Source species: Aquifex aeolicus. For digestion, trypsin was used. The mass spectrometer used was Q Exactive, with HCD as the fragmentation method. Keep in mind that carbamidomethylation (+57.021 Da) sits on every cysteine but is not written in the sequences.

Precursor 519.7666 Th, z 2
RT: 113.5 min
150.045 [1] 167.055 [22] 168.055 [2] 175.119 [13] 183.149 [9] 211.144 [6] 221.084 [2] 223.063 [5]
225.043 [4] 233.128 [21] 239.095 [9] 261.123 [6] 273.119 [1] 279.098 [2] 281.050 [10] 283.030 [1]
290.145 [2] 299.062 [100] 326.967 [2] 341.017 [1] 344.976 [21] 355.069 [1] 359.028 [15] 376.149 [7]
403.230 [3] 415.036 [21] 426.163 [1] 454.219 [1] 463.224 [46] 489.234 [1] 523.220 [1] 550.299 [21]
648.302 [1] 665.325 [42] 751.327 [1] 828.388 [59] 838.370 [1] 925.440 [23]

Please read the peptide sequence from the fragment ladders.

Neutral mass 1037.519 Da (precursor m/z 519.7666, 2+).

y series (read from the C-terminus; start 19.018, water plus a proton):
y1 175.119: +156.101 = R
y2 290.145: +115.026 = D
y3 403.230: +113.085 = L/I
y4 550.299: +147.069 = F
y5 665.325: +115.026 = D
y6 828.388: +163.063 = Y
y7 925.440: +97.052 = P
Step from the last y ion to MH+: 113.09 = L/I

The b series is read from the N-terminus and starts from a proton (1.007):
b2 211.144: +210.137 = a gap that may be L/I + P (this step gives no order)
b4 489.234: +278.090 = a gap that may be D + Y, or F + M, or M + M(+15.99) (this step gives no order)

This spectrum was matched to LPYDFLDR, which has a computed mass of 1037.518 Da. The ladders do not distinguish L from I.

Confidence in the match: confident
Annotation: y1 (175.119), a2 (183.149), b2 (211.144), int PY-CO (233.128), int PY (261.123), y2-NH3 (273.119), int YD (279.098), y2 (290.145), int PYD (376.149), y3 (403.230), int YDF (426.163), y7-H2O++ (454.219), y7++ (463.224), b4 (489.234), int PYDF (523.220), y4 (550.299), y5-NH3 (648.302), y5 (665.325), int PYDFLD (751.327), y6 (828.388), y7 (925.440)